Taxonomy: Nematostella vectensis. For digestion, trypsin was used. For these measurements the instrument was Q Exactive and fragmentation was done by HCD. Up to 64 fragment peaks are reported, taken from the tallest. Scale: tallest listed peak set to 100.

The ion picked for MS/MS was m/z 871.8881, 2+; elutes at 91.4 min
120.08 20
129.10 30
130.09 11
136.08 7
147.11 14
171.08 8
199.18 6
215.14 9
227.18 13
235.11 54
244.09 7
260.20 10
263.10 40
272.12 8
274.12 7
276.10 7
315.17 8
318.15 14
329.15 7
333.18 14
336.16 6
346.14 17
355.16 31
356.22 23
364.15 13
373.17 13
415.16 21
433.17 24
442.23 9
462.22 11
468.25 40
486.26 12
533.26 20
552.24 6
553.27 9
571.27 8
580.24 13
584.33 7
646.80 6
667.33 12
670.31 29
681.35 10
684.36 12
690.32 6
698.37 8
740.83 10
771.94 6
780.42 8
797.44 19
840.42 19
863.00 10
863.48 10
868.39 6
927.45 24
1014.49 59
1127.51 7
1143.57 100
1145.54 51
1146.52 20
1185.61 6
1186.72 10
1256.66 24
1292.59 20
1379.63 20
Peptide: DFTSFMSSGIHAEGEK, 0.99
Elemental formula: C75H111N19O27S; Bond coverage: 12 of 15; Source protein: Profilin (NEMVEDRAFT_v1g246711, A7SQ65); Measured neutral mass: 1741.762 Da; Residues the ladder does not order: D1-F2, G9-I10, G14-E15
Marked peaks:
mz,ion
120.08,imm(F)
129.10,y_1-H2O
130.09,y_1-NH3
147.11,y_1
235.11,a_2
263.10,b_2
315.17,y_3-H2O
333.18,y_3
336.16,a_3
346.14,b_3-H2O
364.15,b_3
433.17,b_4-H2O
462.22,y_4
533.26,y_5
580.24,b_5-H2O
646.80,y_12^2+
670.31,y_6
690.32,y_13^2+
840.42,y_8
927.45,y_9
1014.49,y_10
1127.51,y_11-H2O
1145.54,y_11
1292.59,y_12
1379.63,y_13